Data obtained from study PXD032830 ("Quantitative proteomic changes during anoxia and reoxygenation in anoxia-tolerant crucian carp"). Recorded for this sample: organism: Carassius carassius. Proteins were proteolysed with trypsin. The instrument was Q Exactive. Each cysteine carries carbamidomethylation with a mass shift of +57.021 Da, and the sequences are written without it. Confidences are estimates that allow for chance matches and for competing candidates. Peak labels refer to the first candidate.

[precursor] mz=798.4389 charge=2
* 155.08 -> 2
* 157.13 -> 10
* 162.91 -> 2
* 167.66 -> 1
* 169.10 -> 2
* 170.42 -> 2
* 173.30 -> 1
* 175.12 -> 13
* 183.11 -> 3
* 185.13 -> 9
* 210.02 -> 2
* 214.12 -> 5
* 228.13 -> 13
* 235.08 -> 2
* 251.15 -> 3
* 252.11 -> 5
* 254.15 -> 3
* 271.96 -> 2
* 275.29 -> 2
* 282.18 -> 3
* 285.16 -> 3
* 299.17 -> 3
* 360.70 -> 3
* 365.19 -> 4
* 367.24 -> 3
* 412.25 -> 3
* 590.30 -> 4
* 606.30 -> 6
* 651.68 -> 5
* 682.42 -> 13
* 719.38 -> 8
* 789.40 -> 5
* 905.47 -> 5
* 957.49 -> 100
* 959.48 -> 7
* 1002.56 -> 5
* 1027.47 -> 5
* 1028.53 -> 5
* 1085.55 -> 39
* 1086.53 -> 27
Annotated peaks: 175.12 = y1; 789.40 = y8; 957.49 = y10; 1028.53 = y11; 1085.55 = y12; 185.13 = b2; 412.25 = b4; 157.13 = a2; 169.10 = internal AP; 214.12 = internal NV; 228.13 = internal LN
Hits:
- AILNVGAPAAGMNAAVR: 0.90
Monoisotopic mass: 1594.8613 Da
Bond coverage: 7 of 16
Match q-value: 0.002
Neutral mass: 1594.863 Da
Cleavage: one end was not made by the enzyme